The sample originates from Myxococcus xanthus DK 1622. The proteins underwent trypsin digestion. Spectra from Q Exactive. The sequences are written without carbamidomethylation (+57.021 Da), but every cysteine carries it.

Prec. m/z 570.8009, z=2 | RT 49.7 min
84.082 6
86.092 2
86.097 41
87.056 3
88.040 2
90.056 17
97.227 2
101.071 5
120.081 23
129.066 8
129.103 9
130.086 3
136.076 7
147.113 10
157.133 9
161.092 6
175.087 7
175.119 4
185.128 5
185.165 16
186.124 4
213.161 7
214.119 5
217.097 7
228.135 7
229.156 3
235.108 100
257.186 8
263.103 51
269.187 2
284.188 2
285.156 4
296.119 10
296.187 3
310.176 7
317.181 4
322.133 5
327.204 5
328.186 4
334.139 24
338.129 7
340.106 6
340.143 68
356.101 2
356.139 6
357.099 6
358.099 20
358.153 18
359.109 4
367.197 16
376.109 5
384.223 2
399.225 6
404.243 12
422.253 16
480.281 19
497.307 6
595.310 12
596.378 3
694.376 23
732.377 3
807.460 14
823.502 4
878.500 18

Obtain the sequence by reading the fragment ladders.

A precursor at m/z 570.8009 with charge 2+ means a neutral mass of 1139.587 Da.

Starting from water plus a proton (19.018), the y series reads from the C-terminus:
y1 147.113: +128.095 = K
y2 310.176: +163.063 = Y
y3 367.197: +57.021 = G
y4 480.281: +113.084 = L/I
y5 595.310: +115.029 = D
y6 694.376: +99.066 = V
y7 807.460: +113.084 = L/I
y8 878.500: +71.040 = A
What remains between the final y ion and the whole peptide (MH+)? 262.09 = a gap (could be D + F, or M + M, in either order)

In the b series, reading runs from the N-terminus and begins at a proton (1.007):
b2 263.103: +262.096 = a gap (could be D + F, or M + M, in either order)
b3 334.139: +71.036 = A

These steps get as far as {262.096}ALVDLGYK, leaving the gaps open. L = Leu or Ile.

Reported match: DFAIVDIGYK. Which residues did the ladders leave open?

Gap 262.096 -> DF (262.095)
Total: 1139.586 Da calculated, 1139.587 Da from the precursor.

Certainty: 99%
Fragment annotation: 147.113 -> y1, 310.176 -> y2, 367.197 -> y3, 480.281 -> y4, 595.310 -> y5, 694.376 -> y6, 807.460 -> y7, 878.500 -> y8, 263.103 -> b2, 334.139 -> b3, 129.103 -> y1-H2O, 130.086 -> y1-NH3, 88.040 -> a1, 235.108 -> a2, 157.133 -> AI-CO internal, 185.128 -> AI internal, 185.165 -> IV-CO internal, 213.161 -> IV internal, 328.186 -> IVD internal, 399.225 -> AIVD internal, 84.082 -> K-NH3 immonium, 86.097 -> L/I immonium, 120.081 -> F immonium, 136.076 -> Y immonium